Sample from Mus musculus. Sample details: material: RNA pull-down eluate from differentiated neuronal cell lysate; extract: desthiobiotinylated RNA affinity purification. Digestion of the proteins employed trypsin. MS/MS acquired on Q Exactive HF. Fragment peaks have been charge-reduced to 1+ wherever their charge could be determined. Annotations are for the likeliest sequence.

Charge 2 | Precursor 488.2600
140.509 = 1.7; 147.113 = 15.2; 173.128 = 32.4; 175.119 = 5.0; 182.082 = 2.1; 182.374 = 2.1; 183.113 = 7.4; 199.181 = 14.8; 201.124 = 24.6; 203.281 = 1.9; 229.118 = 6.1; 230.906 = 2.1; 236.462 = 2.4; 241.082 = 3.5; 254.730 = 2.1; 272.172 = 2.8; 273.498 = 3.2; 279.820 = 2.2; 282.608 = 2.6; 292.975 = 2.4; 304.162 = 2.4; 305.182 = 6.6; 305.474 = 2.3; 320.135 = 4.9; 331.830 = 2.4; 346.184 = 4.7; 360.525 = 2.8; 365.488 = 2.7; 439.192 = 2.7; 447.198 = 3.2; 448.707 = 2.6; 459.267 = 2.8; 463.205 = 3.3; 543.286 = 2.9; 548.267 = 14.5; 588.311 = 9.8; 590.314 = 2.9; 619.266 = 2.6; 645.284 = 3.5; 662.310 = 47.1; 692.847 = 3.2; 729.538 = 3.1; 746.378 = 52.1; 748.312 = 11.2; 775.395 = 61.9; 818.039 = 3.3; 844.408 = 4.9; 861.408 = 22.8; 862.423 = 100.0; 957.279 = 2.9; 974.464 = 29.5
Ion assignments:
y1 +K: 147.113
y3 +GT: 305.182
y5 +NE: 548.267
y6 +N: 662.310
y7 +I: 775.395
y8 +S: 862.423
b2 +LS: 201.124
y6-NH3: 645.284
b2-H2O: 183.113
a2: 173.128
Candidate peptides: {"LSINNEGTK": "very high, 99%"}
Mods: none | Formula: C40H70N12O16 | Bond coverage: 6 of 8 | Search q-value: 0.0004 | Protein: Volume-regulated anion channel subunit LRRC8A (Lrrc8a, Q80WG5) | Protein positions: 572-580 | Species: Mus musculus | Neutral mass: 974.505 Da